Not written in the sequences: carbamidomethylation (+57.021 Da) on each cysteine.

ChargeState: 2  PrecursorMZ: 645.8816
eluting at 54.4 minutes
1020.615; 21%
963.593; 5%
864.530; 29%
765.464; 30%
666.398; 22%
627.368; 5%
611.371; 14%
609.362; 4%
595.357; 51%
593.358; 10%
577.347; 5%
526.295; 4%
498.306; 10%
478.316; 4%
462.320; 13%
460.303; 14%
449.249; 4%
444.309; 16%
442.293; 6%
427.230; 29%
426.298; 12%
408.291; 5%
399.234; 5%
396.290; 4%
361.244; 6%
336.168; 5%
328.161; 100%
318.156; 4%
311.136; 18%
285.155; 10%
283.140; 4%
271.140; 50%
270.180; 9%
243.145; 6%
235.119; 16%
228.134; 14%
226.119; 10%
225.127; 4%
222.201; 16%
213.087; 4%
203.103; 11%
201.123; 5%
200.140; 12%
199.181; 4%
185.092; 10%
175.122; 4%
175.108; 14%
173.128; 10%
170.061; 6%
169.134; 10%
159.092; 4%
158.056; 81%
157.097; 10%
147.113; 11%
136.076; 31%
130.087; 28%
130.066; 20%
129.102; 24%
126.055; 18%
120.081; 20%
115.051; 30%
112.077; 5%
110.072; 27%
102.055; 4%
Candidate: (carb)-NLGVVVAPHTLK
ID confidence: high
PTMs: carbamylation on the N-terminus
Chemical formula: C58H99N17O16
Calculated monoisotopic mass: 1289.7456 Da
Precursor mass error: +2.4 ppm
From protein: Large ribosomal subunit protein bL9m (MRPL9, Q9BYD2)
Residues: 196-207
Assignments: 328.161 b3, 158.056 b1, 595.357 y5, 271.140 b2, 765.464 y7, 864.530 y8, 427.230 b4, 130.087 y1-NH3, 110.072 H immonium, 129.102 y1-H2O, 666.398 y6, 1020.615 y10, 311.136 b3-NH3, 235.119 PH internal, 147.113 y1, 157.097 GV internal, 498.306 y4, 270.180 LGV internal, 243.145 a2, 361.244 y3, 577.347 y5-H2O, 963.593 y9, 336.168 PHT internal, 399.234 a4, 449.249 PHTL internal, 526.295 b5, 318.156 PHT-H2O internal

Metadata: Species: Homo sapiens. Recorded for this sample: material: colon tissue; method: LC-MS/MS, Q Exactive HF. The protein sample was treated with trypsin for digestion. Method used for fragmentation: HCD.